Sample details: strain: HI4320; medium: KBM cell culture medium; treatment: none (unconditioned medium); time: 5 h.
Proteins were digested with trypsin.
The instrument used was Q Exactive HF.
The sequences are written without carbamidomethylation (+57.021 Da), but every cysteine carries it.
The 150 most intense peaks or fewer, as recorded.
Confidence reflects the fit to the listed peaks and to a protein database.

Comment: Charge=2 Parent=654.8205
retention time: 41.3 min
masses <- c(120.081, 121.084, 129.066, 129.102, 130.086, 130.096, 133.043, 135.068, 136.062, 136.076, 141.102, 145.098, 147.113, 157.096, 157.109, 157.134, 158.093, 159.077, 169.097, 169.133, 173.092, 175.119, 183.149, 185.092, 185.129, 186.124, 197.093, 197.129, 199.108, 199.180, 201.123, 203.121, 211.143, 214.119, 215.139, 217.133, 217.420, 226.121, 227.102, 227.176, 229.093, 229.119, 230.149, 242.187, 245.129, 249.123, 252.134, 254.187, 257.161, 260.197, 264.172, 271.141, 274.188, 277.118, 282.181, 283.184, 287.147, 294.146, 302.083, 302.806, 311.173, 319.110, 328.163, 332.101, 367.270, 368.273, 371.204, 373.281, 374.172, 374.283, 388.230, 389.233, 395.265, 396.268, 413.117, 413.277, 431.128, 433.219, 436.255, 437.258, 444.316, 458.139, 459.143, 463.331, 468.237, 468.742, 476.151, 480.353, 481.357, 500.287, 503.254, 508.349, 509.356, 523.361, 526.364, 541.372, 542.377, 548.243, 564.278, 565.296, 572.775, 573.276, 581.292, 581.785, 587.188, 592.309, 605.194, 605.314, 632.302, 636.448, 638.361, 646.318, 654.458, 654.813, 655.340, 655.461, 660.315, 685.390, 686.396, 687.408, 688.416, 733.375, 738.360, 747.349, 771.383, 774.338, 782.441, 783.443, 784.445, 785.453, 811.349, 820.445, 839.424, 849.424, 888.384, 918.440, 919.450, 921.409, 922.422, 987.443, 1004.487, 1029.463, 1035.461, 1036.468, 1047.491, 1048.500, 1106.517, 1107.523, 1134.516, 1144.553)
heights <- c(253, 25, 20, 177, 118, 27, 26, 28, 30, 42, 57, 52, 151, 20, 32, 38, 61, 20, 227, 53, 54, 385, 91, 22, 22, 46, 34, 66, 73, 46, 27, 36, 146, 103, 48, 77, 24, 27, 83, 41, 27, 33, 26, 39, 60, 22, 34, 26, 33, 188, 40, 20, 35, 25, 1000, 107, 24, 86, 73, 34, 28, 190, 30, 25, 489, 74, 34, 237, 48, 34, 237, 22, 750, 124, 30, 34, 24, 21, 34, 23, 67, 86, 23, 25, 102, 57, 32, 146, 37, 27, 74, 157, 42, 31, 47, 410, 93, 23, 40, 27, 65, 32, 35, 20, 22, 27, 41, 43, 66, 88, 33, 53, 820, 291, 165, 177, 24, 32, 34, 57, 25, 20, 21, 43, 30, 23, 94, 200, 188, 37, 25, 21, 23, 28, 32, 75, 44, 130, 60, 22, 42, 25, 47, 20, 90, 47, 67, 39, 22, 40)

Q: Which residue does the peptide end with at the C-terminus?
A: R, that is, arginine.

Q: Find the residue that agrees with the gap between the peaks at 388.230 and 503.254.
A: Measured gap 115.024 versus residue mass 115.027: a match to aspartate (D).

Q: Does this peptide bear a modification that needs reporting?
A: None to report.

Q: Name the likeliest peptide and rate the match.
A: FPEFREDNVR
Estimated confidence: 99%

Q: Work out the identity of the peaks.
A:
175.119 y1+
274.188 y2+
388.230 y3+
503.254 y4+
632.302 y5+
468.237 y7++
581.292 y9++
245.129 b2+
374.172 b3+
921.409 b7+
1035.461 b8+
1134.516 b9+
157.109 y1-H2O+
158.093 y1-NH3+
257.161 y2-NH3+
371.204 y3-NH3+
771.383 y6-NH3+
918.440 y7-NH3+
1047.491 y8-NH3+
1144.553 y9-NH3+
572.775 y9-NH3++
660.315 b5-NH3+
217.133 a2+
646.318 prec-NH3++
433.219 internal EFR
774.338 internal PEFRED
120.081 imm(F)
121.084 imm(F) 13C
389.233 y3+ 13C
468.742 y7++ 13C
573.276 y9-NH3++ 13C
919.450 y7-NH3+ 13C
1036.468 b8+ 13C
1048.500 y8-NH3+ 13C

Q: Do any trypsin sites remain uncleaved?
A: The sequence shows 1: after R5.